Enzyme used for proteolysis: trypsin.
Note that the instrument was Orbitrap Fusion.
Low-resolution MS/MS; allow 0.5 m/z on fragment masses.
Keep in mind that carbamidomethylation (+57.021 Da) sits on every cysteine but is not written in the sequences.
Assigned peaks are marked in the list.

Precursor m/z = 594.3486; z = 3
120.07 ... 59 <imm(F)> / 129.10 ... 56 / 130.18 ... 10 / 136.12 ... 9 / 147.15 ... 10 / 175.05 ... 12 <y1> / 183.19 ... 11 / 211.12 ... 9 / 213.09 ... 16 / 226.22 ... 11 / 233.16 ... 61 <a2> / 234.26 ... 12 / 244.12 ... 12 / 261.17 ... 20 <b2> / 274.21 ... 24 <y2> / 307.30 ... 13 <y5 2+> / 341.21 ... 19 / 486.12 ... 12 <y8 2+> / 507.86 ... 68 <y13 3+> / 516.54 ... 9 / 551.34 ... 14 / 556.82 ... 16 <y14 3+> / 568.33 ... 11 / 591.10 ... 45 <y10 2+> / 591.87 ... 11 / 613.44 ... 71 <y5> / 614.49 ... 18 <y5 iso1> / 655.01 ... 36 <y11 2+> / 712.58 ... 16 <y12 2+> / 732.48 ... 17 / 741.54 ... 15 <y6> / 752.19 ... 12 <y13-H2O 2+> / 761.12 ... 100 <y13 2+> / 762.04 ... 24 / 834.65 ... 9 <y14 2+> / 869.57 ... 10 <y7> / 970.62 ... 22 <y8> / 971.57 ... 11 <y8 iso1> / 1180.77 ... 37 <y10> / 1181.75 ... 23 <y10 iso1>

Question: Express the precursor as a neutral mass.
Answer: Neutral mass: 1780.024 Da; formula: (m/z − 1.00728) × 3.

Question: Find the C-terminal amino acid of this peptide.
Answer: That is arginine (R).

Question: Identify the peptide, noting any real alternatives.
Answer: IFPDKPITQKPLEVR
Match probability: 99%

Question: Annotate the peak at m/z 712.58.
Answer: That's y12 2+ at m/z 712.58, in other words the last 12 residues (DKPITQKPLEVR), charge 2+.

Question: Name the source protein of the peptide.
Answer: Large ribosomal subunit protein uL16 (rplP, P57584), residues 67 to 81.